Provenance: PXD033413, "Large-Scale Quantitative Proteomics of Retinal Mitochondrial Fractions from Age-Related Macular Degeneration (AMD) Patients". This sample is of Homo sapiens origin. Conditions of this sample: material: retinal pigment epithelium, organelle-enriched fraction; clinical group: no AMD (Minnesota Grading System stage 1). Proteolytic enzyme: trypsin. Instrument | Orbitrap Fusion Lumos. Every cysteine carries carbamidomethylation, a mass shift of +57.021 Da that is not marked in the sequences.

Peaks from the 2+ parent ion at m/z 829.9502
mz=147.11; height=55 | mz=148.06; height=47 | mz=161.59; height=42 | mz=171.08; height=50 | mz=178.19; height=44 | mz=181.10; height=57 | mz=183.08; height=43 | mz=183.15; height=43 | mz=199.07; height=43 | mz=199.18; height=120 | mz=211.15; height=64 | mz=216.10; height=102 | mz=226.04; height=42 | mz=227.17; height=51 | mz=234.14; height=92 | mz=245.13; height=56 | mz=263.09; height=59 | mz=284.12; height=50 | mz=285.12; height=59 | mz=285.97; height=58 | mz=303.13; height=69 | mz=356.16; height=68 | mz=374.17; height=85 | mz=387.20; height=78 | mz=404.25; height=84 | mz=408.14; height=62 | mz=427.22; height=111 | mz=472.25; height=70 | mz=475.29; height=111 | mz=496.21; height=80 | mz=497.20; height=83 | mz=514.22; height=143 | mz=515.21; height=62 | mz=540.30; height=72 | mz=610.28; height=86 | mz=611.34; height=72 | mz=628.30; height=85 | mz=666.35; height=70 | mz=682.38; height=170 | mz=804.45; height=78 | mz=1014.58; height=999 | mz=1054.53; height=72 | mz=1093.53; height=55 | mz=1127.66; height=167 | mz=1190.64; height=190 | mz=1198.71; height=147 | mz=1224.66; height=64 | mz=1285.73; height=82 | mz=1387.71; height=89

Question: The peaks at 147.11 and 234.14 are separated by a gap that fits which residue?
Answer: The gap equals 87.03 and corresponds to serine (S), which has a residue mass of 87.03.

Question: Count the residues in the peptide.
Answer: It contains 17 residues.

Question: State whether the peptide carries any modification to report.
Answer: No reportable modification.

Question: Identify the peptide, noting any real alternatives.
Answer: {"ASNTSALPISEIAAVSK": "very strong"}

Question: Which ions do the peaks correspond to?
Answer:
- y1, 147.11
- internal-LP-CO, 183.15
- internal-LP, 211.15
- internal-NT, 216.10
- y2, 234.14
- a3, 245.13
- internal-SNT-H2O, 285.12
- internal-SNT, 303.13
- b4-H2O, 356.16
- b4, 374.17
- y4, 404.25
- internal-PISE, 427.22
- y5, 475.29
- b6-H2O, 514.22
- b6-NH3, 515.21
- internal-PISEIA, 611.34
- b7-NH3, 628.30
- y8, 804.45
- y10, 1014.58
- y11, 1127.66
- y12, 1198.71
- y13, 1285.73